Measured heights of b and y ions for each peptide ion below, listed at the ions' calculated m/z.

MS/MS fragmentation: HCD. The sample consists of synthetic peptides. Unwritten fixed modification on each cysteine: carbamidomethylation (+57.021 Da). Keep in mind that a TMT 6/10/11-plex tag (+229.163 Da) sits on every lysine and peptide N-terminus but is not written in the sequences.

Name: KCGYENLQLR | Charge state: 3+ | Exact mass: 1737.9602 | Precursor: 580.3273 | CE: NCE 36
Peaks
[175.119,610] "y1", [288.203,85] "y2", [294.218,119] "b1^2", [374.233,85] "b2^2"
[402.744,136] "b3^2", [416.262,51] "y3", [484.275,203] "b4^2", [529.346,68] "y4"
[548.797,356] "b5^2", [587.428,34] "b1", [605.818,1000] "b6^2", [643.389,186] "y5"
[662.360,424] "b7^2", [726.389,407] "b8^2", [772.431,102] "y6", [782.932,153] "b9^2"
[935.495,51] "y7", [992.516,102] "y8", [1152.547,169] "y9", [1210.629,17] "b6"

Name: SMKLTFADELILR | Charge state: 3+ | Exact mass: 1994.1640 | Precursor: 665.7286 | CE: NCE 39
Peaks
[175.119,880] "y1", [288.203,100] "y2", [317.202,150] "b1", [401.287,60] "y3"
[403.254,250] "b3^2", [448.243,80] "b2", [459.796,250] "b4^2", [510.320,340] "b5^2"
[514.371,240] "y4", [583.854,220] "b6^2", [619.373,170] "b7^2", [643.414,600] "y5"
[676.886,970] "b8^2", [741.407,1000] "b9^2", [758.441,80] "y6", [774.472,60] "y11^2"
[797.949,470] "b10^2", [805.501,10] "b3", [829.478,90] "y7", [839.992,70] "y12^2"
[854.491,100] "b11^2", [911.033,90] "b12^2", [918.585,20] "b4", [976.546,110] "y8"
[1077.594,90] "y9", [1190.678,60] "y10"

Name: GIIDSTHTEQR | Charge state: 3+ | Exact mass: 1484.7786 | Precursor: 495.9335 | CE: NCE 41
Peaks
[175.119,1000] "y1", [287.192,210] "b1", [303.178,450] "y2", [335.667,100] "y5^2"
[400.276,750] "b2", [432.220,170] "y3", [513.360,280] "b3", [533.268,640] "y4"
[628.387,760] "b4", [670.327,240] "y5", [715.419,230] "b5", [816.466,70] "b6"
[858.406,70] "y7", [973.433,70] "y8"

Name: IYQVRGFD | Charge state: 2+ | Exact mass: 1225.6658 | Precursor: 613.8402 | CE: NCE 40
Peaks
[134.045,30] "y1", [281.113,110] "y2", [338.135,40] "y3", [343.254,1000] "b1"
[445.276,330] "b5^2", [473.787,150] "b6^2", [494.236,120] "y4", [506.318,500] "b2"
[547.321,110] "b7^2", [593.304,130] "y5", [634.376,860] "b3", [721.363,80] "y6"
[733.445,310] "b4", [884.426,330] "y7"

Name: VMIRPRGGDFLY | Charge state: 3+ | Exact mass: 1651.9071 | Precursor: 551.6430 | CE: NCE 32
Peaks
[182.081,500] "y1", [295.165,75] "y2", [365.236,125] "b4^2", [460.279,50] "b2"
[548.834,25] "b8^2", [573.363,50] "b3", [606.348,1000] "b9^2", [662.845,50] "y11^2"
[679.882,650] "b10^2", [736.424,375] "b11^2", [924.457,150] "y8"

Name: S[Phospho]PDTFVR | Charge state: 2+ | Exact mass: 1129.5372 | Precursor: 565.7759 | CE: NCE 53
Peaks
[175.119,1000] "y1", [274.187,110] "y2", [397.169,140] "b1", [421.256,90] "y3"
[522.303,410] "y4", [609.248,60] "b3", [637.330,40] "y5", [734.383,50] "y6"

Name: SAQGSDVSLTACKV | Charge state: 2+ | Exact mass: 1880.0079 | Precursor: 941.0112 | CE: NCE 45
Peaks
[317.202,840] "b1", [388.239,550] "b2", [475.344,180] "y2", [516.298,380] "b3"
[573.319,190] "b4", [635.375,210] "y3", [660.351,130] "b5", [706.412,150] "y4"
[775.378,1000] "b6", [807.460,120] "y5", [874.447,190] "b7", [920.544,30] "y6"
[961.479,200] "b8", [1007.576,60] "y7", [1074.563,40] "b9", [1106.644,20] "y8"
[1175.611,30] "b10"